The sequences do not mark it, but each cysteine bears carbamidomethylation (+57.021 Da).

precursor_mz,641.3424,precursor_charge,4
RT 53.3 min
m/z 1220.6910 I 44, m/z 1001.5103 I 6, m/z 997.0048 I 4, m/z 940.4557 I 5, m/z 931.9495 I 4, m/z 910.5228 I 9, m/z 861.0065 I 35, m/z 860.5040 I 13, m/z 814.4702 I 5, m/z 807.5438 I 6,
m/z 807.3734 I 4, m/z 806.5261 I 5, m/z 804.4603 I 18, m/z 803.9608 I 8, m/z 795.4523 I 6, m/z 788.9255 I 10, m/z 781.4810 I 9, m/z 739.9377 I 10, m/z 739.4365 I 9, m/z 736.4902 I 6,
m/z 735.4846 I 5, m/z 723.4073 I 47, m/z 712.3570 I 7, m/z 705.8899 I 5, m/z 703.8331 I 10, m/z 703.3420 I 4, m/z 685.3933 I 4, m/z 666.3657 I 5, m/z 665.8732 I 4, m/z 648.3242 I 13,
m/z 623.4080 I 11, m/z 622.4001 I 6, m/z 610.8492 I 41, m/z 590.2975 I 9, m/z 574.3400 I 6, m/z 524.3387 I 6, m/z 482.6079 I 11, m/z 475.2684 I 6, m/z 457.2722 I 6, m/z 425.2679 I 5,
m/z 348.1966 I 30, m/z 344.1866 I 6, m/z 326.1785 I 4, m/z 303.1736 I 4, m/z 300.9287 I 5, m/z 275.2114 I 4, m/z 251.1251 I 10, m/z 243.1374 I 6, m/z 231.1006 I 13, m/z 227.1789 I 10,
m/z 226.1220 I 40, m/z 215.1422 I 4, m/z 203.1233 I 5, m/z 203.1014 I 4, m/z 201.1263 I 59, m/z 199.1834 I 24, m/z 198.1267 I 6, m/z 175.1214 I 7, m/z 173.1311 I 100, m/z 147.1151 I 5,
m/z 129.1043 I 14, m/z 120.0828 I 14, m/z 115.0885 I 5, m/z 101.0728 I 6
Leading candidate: IITEIIDNNLQSVEDFKN(+0.98)GKDR (0.90)
Modified residues: deamidation on N18 | Formula: C110H180N30O40 | Monoisotopic mass: 2561.2973 Da | Precursor mass error: +16.8 ppm | Intensity explained: 15% | Backbone bonds with an ion: 9 of 21 | From protein: Aspartyl/glutamyl-tRNA(Asn/Gln) amidotransferase subunit B (gatB, A0A1D2LXJ6) | Taxon: Brochothrix thermosphacta | Order not fixed by the main ion series: T3-E4, D7-L10, S12-K17, G19-D21
Annotated peaks: imm Q (101.0728) | imm F (120.0828) | y1 (175.1214) | a2 (199.1834) | b2 (227.1789) | b4 (457.2722) | y4 (475.2684) | y5 (590.2975) | y11++ (648.3242) | y12-H2O++ (703.3420) | y12++ (712.3570) | y16-NH3++ (931.9495) | y16++ (940.4557) | y17++ (997.0048)

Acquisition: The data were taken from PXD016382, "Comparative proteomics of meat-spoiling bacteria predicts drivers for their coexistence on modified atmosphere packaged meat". Sample details: material: bacterial cells; medium: meat simulation medium; time: exponential growth phase. Proteins were digested with trypsin. Which instrument and fragmentation? Q Exactive HF-X and HCD.